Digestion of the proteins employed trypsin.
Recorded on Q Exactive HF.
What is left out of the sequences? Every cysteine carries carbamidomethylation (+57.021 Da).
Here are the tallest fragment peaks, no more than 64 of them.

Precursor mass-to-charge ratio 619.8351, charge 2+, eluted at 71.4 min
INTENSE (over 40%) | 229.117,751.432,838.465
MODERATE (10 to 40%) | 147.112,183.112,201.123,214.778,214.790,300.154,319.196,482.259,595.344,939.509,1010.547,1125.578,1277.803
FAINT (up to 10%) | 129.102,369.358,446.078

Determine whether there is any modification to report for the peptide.
Modified: yes (deamidation on N2).

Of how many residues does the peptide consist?
12 amino acid residues.

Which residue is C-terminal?
It is lysine (K).

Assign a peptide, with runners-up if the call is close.
1. LN[Deamidated]ATSGVIYTAK, 98%

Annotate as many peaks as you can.
y1-18 129.102 | y1 147.112 | a2 201.123 | b2 229.117 | b3 300.154 | y3 319.196 | y4 482.259 | y5 595.344 | y7 751.432 | y8 838.465 | y9 939.509 | y10 1010.547 | y11 1125.578

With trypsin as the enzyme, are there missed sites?
It has none.

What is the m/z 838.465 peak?
The signal at m/z 838.465 is annotated y8: the last 8 residues (SGVIYTAK), charge 1+.

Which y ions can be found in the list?
y1, y3, y4, y5, y7, y8, y9, y10 and y11.